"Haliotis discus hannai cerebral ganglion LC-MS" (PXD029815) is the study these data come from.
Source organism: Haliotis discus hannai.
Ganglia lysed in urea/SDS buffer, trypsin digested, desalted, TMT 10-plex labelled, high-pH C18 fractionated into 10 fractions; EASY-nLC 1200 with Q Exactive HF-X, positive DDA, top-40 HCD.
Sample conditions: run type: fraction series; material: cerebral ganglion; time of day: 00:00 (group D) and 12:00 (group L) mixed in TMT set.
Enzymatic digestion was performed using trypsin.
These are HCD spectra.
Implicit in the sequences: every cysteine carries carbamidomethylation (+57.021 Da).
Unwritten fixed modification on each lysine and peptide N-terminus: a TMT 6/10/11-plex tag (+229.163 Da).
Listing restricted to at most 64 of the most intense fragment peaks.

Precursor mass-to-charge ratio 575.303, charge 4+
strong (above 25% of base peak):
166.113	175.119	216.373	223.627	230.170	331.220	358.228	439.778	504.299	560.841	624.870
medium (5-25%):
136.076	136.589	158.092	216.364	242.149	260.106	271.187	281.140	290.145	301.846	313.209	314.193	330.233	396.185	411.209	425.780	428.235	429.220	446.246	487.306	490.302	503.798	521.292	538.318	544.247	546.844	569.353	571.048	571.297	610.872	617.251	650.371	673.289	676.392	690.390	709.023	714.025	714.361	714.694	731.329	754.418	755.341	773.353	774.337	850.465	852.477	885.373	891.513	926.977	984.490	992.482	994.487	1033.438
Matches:
#1 QYKEIQMQTEDDRR: very high, 99%
Molecular formula: C91[13C]8H162N26[15N]2O32S
Intensity explained: 73%
Backbone bonds with an ion: 12 of 13
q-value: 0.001
Protein: Paramyosin (A0A286QYA2)
Position in protein: 769-782
Measured neutral mass: 2297.183 Da
Assignments:
* 175.119 = y1+
* 331.220 = y2+
* 166.113 = y2++
* 446.246 = y3+
* 223.627 = y3++
* 281.140 = y4++
* 396.185 = y6++
* 358.228 = b1+
* 521.292 = b2+
* 439.778 = b3++
* 504.299 = b4++
* 560.841 = b5++
* 624.870 = b6++
* 690.390 = b7++
* 754.418 = b8++
* 926.977 = b11++
* 984.490 = b12++
* 158.092 = y1-NH3+
* 313.209 = y2-H2O+
* 314.193 = y2-NH3+
* 428.235 = y3-H2O+
* 429.220 = y3-NH3+
* 544.247 = y4-NH3+
* 673.289 = y5-NH3+
* 773.353 = y6-H2O+
* 774.337 = y6-NH3+
* 1033.438 = y8-NH3+
* 330.233 = a1+
* 571.048 = p-NH3++++
* 242.149 = IQ internal
* 260.106 = QM internal
* 487.306 = KE internal
* 650.371 = YKE internal
* 136.076 = immonium Y
* 230.170 = cleaved tag
* 571.297 = p-NH3++++ 13C